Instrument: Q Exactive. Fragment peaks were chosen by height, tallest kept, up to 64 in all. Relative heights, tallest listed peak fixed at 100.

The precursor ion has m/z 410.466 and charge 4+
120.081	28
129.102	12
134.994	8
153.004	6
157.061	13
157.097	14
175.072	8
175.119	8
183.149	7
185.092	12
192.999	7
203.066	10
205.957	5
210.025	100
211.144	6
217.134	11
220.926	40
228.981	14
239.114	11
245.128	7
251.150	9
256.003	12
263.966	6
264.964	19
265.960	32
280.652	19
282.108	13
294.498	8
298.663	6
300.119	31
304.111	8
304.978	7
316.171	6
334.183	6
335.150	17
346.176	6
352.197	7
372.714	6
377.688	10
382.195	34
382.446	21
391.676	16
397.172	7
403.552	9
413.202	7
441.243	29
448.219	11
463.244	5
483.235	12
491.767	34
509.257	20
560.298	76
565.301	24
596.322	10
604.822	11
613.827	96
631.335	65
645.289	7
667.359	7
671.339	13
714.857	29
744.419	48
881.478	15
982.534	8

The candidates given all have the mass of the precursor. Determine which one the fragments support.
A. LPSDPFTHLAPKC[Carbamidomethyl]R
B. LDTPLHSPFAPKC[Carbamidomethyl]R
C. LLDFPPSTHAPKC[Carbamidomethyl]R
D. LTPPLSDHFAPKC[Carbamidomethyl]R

A; LPSDPFTHLAPKC[Carbamidomethyl]R. Matched b and y ions per candidate: 22 for A, 8 for B, 8 for C and 8 for D.

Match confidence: confident, 99%
Identified fragments: 175.119 is y1 | 335.150 is y2 | 463.244 is y3 | 560.298 is y4 | 280.652 is y4++ | 631.335 is y5 | 316.171 is y5++ | 744.419 is y6 | 372.714 is y6++ | 881.478 is y7 | 441.243 is y7++ | 294.498 is y7+++ | 982.534 is y8 | 491.767 is y8++ | 565.301 is y9++ | 613.827 is y10++ | 671.339 is y11++ | 714.857 is y12++ | 509.257 is y13+++ | 382.195 is y13++++ | 211.144 is b2 | 413.202 is b4 | 448.219 is b8++ | 604.822 is y10-H2O++ | 183.149 is a2 | 157.097 is int PS-CO | 175.072 is int SD-CO | 185.092 is int PS | 203.066 is int SD | 217.134 is int PF-CO | 239.114 is int TH | 245.128 is int PF | 251.150 is int HL | 282.108 is int PSD-H2O | 300.119 is int PSD | 334.183 is int THL-H2O | 346.176 is int PFT | 352.197 is int THL | 397.172 is int PSDP | 483.235 is int PFTH | 596.322 is int PFTHL | 645.289 is int PSDPFT | 667.359 is int PFTHLA | 120.081 is imm. F | 382.446 is y13++++ M+1